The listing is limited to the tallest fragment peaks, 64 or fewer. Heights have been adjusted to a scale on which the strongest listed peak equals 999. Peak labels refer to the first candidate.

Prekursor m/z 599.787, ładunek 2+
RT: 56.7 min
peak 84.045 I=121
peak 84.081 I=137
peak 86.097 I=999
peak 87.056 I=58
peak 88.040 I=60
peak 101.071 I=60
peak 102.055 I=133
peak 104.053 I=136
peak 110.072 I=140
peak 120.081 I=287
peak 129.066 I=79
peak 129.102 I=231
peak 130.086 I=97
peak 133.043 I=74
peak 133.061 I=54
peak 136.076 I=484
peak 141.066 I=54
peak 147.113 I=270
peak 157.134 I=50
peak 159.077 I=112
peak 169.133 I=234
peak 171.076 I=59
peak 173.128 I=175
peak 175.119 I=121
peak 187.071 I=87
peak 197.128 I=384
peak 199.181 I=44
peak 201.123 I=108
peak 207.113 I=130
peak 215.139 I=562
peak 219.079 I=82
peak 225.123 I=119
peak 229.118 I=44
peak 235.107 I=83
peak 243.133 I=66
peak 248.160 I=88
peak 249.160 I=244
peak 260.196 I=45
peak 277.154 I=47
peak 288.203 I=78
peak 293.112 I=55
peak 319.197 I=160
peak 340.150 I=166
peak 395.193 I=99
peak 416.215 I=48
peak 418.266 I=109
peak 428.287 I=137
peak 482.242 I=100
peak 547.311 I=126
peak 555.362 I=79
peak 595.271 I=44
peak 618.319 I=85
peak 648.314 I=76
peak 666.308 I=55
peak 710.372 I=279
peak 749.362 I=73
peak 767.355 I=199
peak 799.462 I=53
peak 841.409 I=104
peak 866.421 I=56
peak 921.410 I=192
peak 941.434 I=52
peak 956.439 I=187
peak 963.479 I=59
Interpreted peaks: y1 +K 147.113 | y2 +T 248.160 | y3 +A 319.197 | y4 +V 418.266 | y5 +E 547.311 | y6 +Y 710.372 | y7 +M 841.409 | y8 +D 956.439 | b2 +EI 243.133 | y1-18 129.102 | y1-17 130.086 | b2-18 225.123 | b3-18 340.150 | a1 102.055 | a2 215.139 | internal ID-28 201.123 | internal ID 229.118 | internal YE 293.112 | imm. E-18 84.045 | imm. K-17 84.081 | imm. L/I 86.097 | imm. D 88.040 | imm. M 104.053 | imm. Y 136.076
Proposed peptide: EIDMYEVATK
Reliability: confident
Not ruled out: none in contention
Chemical formula: C52H83N11O19S
Theoretical neutral mass: 1197.5587 Da
Matched intensity: 54%
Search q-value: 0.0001
Protein: Nucleoside diphosphate kinase (GL50803_0014135, A8BLA6)
Observed mass: 1197.559 Da

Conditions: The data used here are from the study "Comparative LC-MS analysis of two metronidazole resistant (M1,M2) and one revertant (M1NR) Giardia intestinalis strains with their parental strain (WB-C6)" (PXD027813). Taxonomy: Giardia lamblia ATCC 50803. Sample details: material: trophozoite cells; medium: TYI-S-33; strain: WB-C6; genotype: parental, metronidazole sensitive. Cleavage enzyme: trypsin. Peptides were fragmented with HCD and the spectra were recorded on Q Exactive Plus.